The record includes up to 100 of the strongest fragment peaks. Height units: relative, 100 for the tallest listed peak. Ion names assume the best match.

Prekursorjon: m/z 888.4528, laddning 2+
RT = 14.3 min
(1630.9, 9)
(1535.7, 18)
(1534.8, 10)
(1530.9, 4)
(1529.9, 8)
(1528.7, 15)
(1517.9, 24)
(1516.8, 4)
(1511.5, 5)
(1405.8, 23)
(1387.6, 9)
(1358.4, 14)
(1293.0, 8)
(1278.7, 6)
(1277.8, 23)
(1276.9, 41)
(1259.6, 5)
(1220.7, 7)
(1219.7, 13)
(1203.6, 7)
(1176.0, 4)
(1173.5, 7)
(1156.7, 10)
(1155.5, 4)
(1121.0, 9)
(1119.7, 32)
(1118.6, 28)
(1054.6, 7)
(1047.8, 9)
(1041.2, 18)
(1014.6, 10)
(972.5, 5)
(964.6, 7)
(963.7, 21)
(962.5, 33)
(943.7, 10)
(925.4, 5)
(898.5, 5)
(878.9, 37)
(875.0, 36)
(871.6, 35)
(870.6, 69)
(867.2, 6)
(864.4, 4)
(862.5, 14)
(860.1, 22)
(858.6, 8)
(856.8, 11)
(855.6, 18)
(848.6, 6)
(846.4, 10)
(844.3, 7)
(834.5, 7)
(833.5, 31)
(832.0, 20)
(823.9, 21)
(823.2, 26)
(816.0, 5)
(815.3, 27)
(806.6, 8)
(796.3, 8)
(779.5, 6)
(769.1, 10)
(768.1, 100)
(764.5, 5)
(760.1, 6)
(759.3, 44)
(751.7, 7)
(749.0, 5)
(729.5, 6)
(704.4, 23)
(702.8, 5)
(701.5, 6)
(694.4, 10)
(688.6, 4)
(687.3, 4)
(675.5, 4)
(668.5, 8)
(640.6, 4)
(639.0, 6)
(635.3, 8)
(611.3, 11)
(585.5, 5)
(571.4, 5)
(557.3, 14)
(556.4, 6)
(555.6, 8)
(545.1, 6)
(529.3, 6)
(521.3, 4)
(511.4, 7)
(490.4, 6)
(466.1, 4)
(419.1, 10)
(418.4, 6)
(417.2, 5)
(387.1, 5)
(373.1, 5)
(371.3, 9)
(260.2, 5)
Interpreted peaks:
418.4 y4
704.4 y7
833.5 y8
417.2 y8++
962.5 y9
1118.6 y11
1219.7 y12
1276.9 y13
639.0 y13++
1405.8 y14
1534.8 y15
768.1 y15++
832.0 y16++
371.3 b3
557.3 b5
1173.5 b11
1528.7 b15
1259.6 y13-NH3
694.4 y14-H2O++
1516.8 y15-H2O
796.3 b8-H2O
925.4 b9-H2O
1054.6 b10-H2O
1155.5 b11-H2O
834.5 y8 iso1
963.7 y9 iso1
1220.7 y12 iso1
1277.8 y13 iso1
1529.9 b15 iso1
Match: IQEEGTGVEETGKGLTK
Estimated confidence: 0.99
PTMs: none
Calculated mass: 1774.8949 Da
Precursor mass error: -2.2 ppm
Share of listed intensity explained: 38%
Bond coverage: 12 of 16
Precursor neutral mass: 1774.891 Da

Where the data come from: The sample was prepared from Rattus norvegicus. Enzyme: trypsin. Source instrument: LTQ Orbitrap Velos. Fragment masses are of low resolution, good to about 0.5 m/z.